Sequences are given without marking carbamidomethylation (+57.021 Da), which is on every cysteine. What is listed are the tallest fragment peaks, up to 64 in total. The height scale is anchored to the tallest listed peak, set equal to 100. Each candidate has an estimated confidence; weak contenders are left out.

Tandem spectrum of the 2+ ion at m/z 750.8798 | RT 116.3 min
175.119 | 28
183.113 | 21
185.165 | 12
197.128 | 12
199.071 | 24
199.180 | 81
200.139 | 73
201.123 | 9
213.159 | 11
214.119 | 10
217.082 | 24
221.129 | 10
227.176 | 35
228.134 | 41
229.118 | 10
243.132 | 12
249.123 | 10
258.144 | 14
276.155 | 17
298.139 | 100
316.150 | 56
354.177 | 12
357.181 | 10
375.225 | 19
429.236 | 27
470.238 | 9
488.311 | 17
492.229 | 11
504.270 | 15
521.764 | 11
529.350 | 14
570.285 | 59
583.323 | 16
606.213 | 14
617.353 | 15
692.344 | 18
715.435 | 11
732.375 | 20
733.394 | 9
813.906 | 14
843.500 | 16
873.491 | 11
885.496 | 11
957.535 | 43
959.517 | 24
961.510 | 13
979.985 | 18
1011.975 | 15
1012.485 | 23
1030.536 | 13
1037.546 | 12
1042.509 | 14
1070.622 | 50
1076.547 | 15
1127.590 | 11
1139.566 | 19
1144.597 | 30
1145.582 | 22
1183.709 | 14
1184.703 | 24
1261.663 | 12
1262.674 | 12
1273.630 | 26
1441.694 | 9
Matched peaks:
m/z 276.155: y2
m/z 504.270: y4
m/z 617.353: y5
m/z 732.375: y6
m/z 959.517: y8
m/z 1030.536: y9
m/z 1144.597: y10
m/z 1273.630: y11
m/z 228.134: b2
m/z 357.181: b3
m/z 258.144: y2-H2O
m/z 200.139: a2
Likeliest peptide: NLENANLDLLDEK
Est. probability: 99%
Mods: none
Intensity explained: 21%
Backbone bonds with an ion: 8 of 12
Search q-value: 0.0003
From protein: Mannosyltransferase A (mtfA, O67183)
Residues: 74-86
Residues the ladder does not order: N1-L2, N6-L7, L10-D11, E12-K13
Likely also present: DTVIINQNLIVEK, 2+, precursor 749.93. Ions: b2 217.082, b3 316.150, y3 375.225, b4 429.236, y4 488.311, y6 715.435, y7 843.500, y8 957.535, y9 1070.622, y10 1183.709

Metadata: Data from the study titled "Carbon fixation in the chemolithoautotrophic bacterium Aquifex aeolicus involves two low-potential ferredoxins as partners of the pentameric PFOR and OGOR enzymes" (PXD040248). Sampled organism(s): Aquifex aeolicus. The sample: strain: VF5; material: cells; medium: SME mineral medium with thiosulfate under H2/CO2; time: late exponential phase; extract: total protein extract (5% SDS), S-Trap digestion. Digestion protease: trypsin. Which instrument and fragmentation? Q Exactive and HCD.